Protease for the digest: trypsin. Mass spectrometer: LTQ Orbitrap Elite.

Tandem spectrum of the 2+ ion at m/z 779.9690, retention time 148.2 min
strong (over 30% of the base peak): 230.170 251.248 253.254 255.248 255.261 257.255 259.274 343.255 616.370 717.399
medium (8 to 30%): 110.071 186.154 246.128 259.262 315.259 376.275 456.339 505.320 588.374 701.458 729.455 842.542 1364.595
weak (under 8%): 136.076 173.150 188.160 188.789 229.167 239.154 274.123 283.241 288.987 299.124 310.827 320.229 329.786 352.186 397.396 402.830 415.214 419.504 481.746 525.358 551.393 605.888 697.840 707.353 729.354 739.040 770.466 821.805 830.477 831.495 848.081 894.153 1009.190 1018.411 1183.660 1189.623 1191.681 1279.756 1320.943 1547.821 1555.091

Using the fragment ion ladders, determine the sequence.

With a charge of 2+, the precursor at m/z 779.9690 amounts to 1557.923 Da as a neutral molecule.

From the C-terminus, the y series, with water plus one proton (19.018) as its origin:
y1 376.275: +357.257 = K(+229.16)
y2 505.320: +129.045 = E
y4 717.399: +212.079 = a gap consistent with D + P
y5 830.477: +113.078 = L/I
MH+ exceeds the last y ion by 728.45, corresponding to a gap that this step does not resolve

Here is the b series, read from the N-terminus and starting from a proton (1.007):
b1 343.255: +342.248 = L/I with the terminal +229.16
b2 456.339: +113.084 = L/I
b3 616.370: +160.031 = C(+57.02)
b4 729.455: +113.085 = L/I
b5 842.542: +113.087 = L/I
b 1183.660: +341.118 = a gap that this step does not resolve
The last b ion falls 357.26 short of MH+ minus water, which corresponds to K(+229.16)

That gives (tmt)-LLC(cam)LL<212.079>EK(tmt); these steps do not settle the rest. I and L are not distinguished.

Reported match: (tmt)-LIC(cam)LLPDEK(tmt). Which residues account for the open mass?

212.079: PD, 212.080 by calculation
Calculated mass 1557.921 Da; observed 1557.923 Da.

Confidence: confident
Identified fragments: 230.17 (intact tag); 315.26 (a1); 343.26 (b1); 376.28 (y1); 456.34 (b2); 505.32 (y2); 588.37 (a3); 616.37 (b3); 701.46 (a4); 717.40 (y4); 729.46 (b4); 830.48 (y5); 842.54 (b5); 1183.66 (b8)